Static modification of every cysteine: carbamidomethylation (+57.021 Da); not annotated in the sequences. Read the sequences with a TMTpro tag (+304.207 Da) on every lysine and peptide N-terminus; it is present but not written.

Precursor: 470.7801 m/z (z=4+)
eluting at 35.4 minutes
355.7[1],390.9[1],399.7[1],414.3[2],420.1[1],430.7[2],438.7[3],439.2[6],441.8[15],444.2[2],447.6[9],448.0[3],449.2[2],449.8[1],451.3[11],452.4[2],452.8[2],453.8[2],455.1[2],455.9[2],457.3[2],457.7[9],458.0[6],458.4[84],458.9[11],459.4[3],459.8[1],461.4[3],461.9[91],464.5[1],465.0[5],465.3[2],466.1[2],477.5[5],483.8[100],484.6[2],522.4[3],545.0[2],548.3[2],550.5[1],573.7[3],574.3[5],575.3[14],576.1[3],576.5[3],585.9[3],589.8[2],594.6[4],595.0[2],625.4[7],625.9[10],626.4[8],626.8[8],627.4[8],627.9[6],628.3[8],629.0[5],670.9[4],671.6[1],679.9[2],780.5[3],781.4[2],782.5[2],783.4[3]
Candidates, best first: {"APAHHPAAISTAK": "fair, 65%"}
Observed mass: 1879.091 Da
Fragment assignments: {"451.3": "y1", "452.4": "y1 M+1", "458.4": "b6 2+", "483.8": "y7 2+", "522.4": "y2", "585.9": "b9 2+"}

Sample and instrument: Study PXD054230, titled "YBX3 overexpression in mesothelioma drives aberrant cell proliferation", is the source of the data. The sample comes from Homo sapiens. The study examines changes in RNA-binding proteins in malignant pleural mesothelioma using orthogonal organic phase separation (OOPS). Interfaces (RNA-bound proteins) and inputs (total proteome) of three patient-derived mesothelioma cell lines and healthy primary control cells grown under standard conditions were TMT-multiplexed and analysed, with each deposited result covering all cell lines. The protein sample was treated with trypsin for digestion. Setup: Orbitrap Fusion Lumos, CID. MS2 resolution: low (0.5 m/z tolerance).